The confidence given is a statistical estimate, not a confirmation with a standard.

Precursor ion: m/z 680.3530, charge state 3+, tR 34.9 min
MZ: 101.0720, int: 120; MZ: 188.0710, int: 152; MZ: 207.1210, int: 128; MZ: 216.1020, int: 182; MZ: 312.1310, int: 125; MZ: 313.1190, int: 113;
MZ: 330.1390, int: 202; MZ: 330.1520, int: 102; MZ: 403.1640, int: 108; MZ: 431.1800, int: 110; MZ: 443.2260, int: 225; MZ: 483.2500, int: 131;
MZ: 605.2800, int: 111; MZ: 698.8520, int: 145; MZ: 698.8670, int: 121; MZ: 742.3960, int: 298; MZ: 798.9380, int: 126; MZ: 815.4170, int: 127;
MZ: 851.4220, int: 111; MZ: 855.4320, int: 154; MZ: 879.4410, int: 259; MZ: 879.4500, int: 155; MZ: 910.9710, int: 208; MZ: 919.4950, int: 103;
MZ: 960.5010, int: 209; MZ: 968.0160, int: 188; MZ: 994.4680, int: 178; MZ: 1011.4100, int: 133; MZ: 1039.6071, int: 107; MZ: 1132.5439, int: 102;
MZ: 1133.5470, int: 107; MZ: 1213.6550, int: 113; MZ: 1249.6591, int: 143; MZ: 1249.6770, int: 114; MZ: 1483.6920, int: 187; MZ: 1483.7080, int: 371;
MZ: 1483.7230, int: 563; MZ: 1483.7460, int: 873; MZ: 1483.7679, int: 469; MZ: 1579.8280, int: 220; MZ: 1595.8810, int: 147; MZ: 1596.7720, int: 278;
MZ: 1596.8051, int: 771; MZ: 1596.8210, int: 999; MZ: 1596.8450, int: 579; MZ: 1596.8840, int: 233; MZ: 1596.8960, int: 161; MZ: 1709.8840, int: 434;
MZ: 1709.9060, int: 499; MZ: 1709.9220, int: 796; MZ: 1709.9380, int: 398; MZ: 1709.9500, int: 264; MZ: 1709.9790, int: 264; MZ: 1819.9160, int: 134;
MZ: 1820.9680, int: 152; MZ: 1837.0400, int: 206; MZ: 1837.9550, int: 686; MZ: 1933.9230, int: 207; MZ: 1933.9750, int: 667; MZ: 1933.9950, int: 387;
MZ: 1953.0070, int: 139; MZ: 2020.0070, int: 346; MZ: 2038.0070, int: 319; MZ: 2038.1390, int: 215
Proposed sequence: NSQLLSFVRDLNQYRAD
Posterior probability: 99%
Modified residues: none
Calculated mass: 2038.0232 Da
Error: +6.8 ppm
Backbone bonds with an ion: 8 of 16
From protein: Transferrin receptor protein 1 (TFRC, P02786)
Protein's organism: Homo sapiens
Residues the ladder does not order: N1-S2, V8-R9, L11-D17
Peaks accounted for:
y13	1596.8051
y15	1837.9550
y12	1483.7230
y14	1709.9060
y12 2+	742.3960
y7	879.4410
b4	443.2260
y13-NH3	1579.8280
y15-NH3 2+	910.9710
b3	330.1390
y8	994.4680
y14 2+	855.4320
y15-NH3	1820.9680
y11 2+	698.8520
y10	1249.6591
y15-H2O	1819.9160
y13 2+	798.9380
b3-H2O	312.1310
immonium Q	101.0720
b3-NH3	313.1190
y9-NH3	1133.5470
y15 2+	919.4950
y9-H2O	1132.5439

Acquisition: Organism(s): Homo sapiens. The sample: run type: fraction series; strain: IHW09063; material: HLA-homozygous B lymphoblastoid cells; medium: RPMI with 15% fetal bovine serum and sodium pyruvate; extract: HLA-DQ-bound peptides (SPVL3 antibody affinity eluate); fraction: RP-HPLC fraction 25. These peptides were analyzed without prior protease digestion. The spectra were recorded on TripleTOF 5600.